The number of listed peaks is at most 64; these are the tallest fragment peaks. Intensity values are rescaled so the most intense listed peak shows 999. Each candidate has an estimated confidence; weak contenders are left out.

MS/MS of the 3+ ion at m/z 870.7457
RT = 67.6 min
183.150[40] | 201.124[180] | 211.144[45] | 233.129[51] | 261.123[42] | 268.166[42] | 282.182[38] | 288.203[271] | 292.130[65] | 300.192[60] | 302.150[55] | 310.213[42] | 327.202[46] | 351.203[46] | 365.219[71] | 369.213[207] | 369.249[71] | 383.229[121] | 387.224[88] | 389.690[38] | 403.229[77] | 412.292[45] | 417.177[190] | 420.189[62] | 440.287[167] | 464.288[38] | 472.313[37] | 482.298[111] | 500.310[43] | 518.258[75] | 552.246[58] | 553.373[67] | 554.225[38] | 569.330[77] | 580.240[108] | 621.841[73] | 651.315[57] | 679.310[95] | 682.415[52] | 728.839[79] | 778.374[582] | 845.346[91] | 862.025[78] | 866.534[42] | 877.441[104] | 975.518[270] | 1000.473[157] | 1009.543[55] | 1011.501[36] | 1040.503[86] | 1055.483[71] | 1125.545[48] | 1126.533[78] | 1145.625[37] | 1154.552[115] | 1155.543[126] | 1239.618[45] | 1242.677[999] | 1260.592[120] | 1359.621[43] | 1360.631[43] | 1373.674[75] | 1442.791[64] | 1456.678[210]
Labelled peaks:
  288.203 y(2)
  292.130 b(2)
  302.150 internal PGF
  310.213 internal PLV
  389.690 y(6)++
  403.229 y(3)
  417.177 internal PGFD
  420.189 b(3)
  464.288 internal PLVPG
  518.258 y(4)
  554.225 internal QYFD
  580.240 internal PGFDY
  679.310 internal PGFDYV
  728.839 y(12)++
  778.374 y(6)
  845.346 b(6)
  877.441 y(7)
  1040.503 y(8)
  1055.483 b(8)
  1154.552 b(9)
  1359.621 y(11)
  1360.631 y(11) isotope
  1456.678 y(12)
Assignment: YQQYFDPLVPGFDYVPYN[+0.9840]DIR (very strong)
Monoisotopic mass: 2609.2115 Da | Mass error: +1.5 ppm | Bond coverage: 12 of 20 | Protein: Acetylornithine aminotransferase (argD, P73133) | Location: 176-196 | Neutral mass: 2609.215 Da

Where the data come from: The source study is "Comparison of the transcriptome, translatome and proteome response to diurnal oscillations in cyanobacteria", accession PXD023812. Species of origin: Synechocystis sp. PCC 6803 substr. GT-I. Conditions of this sample: strain: PCC 6803 substrain GT-I; material: cells; medium: BG-11; setting: turbidostat photobioreactor, artificial day-night light regime, 7% CO2. The protease here was trypsin. Acquisition: HCD on Q Exactive HF.